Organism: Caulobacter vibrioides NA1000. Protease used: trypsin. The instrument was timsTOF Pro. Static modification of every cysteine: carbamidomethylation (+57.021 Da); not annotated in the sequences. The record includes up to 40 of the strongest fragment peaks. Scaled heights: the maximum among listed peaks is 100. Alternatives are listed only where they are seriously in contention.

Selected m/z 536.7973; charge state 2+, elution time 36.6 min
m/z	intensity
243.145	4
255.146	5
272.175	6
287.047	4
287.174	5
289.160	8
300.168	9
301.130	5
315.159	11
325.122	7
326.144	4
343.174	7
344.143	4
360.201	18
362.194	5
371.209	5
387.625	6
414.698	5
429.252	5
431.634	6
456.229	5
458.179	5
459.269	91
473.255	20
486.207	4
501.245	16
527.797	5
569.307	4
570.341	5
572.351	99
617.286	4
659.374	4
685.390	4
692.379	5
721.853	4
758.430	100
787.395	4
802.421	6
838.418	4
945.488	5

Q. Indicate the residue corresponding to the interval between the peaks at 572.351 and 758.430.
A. It works out to 186.079, which fits tryptophan (W) (residue mass 186.079).

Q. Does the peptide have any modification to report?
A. Modifications to report: none.

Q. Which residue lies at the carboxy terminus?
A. Arginine (R)

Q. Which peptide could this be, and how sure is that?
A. GGSLWIVANR
Confidence in the match: 0.99
Lower-ranked matches: none

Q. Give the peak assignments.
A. 272.18 is int. LW-CO | 289.16 is y2 | 300.17 is int. LW | 343.17 is y3-NH3 | 360.20 is y3 | 371.21 is y6-NH3++ | 459.27 is y4 | 501.25 is b5 | 527.80 is prec-H2O++ | 572.35 is y5 | 758.43 is y6

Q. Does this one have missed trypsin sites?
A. It has none.

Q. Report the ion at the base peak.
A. The ion y6 accounts for m/z 758.430: the last 6 residues (WIVANR), charge 1+.

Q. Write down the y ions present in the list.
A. y2, y3, y4, y5 and y6.